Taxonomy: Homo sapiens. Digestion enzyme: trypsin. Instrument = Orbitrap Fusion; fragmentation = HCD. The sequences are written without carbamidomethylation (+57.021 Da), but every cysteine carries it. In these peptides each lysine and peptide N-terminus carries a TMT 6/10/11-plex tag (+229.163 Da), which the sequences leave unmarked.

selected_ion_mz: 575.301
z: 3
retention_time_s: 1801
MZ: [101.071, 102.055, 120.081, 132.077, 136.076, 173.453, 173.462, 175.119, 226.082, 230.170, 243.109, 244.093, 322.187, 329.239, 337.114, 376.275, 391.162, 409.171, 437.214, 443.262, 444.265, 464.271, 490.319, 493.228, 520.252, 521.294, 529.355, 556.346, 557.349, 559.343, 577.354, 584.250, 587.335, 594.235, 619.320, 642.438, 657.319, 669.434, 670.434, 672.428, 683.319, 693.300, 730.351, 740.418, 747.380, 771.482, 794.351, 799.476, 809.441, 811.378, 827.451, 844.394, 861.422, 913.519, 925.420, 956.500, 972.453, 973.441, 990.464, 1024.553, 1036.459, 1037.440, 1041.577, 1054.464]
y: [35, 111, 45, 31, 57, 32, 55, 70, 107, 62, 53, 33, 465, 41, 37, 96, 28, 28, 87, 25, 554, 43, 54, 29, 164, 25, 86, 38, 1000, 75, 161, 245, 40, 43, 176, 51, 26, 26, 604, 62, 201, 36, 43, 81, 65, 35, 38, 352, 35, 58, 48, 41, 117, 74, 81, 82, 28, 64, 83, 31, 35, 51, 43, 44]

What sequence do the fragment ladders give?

The 3+ precursor at m/z 575.301 corresponds to a neutral mass of 1722.881 Da.

With water plus a proton (19.018) as the starting point, the y ladder from the C-terminus reads:
y1 175.119: +156.101 = R
y2 322.187: +147.068 = F
y3 437.214: +115.027 = D
y4 584.250: +147.036 = M(+15.99)
y5 683.319: +99.069 = V
y6 811.378: +128.059 = Q
y7 925.420: +114.042 = N
y8 1054.464: +129.044 = E
The whole peptide (MH+) lies 669.42 above the last y ion, matching an unread stretch

We read the b series from the N-terminus, starting from a proton (1.007):
b1 329.239: +328.232 = V with the terminal +229.16
b2 444.265: +115.026 = D
b3 557.349: +113.084 = L/I
b4 670.434: +113.085 = L/I
b5 799.476: +129.042 = E
b6 913.519: +114.043 = N
b7 1041.577: +128.058 = Q

The peptide in the match is VDIIENQVM[Oxidation]DFR, at 1722.881 Da by calculation. Telling L from I takes more than these masses.

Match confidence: confident
Peaks accounted for:
557.35: b3
670.43: b4
444.27: b2
322.19: y2
799.48: b5
584.25: y4
683.32: y5
619.32: y5-CH4SO
520.25: y4-CH4SO
861.42: y7-CH4SO
102.06: immonium E
226.08: internal EN-H2O
437.21: y3
529.36: a3
990.46: y8-CH4SO
925.42: y7
913.52: b6
175.12: y1
747.38: y6-CH4SO
230.17: tag ion
811.38: y6
243.11: internal NQ
1037.44: y8-NH3
642.44: a4
120.08: immonium F
1054.46: y8
1041.58: b7
329.24: b1
794.35: y6-NH3
1036.46: y8-H2O
771.48: a5
101.07: immonium Q
244.09: internal EN
1024.55: b7-NH3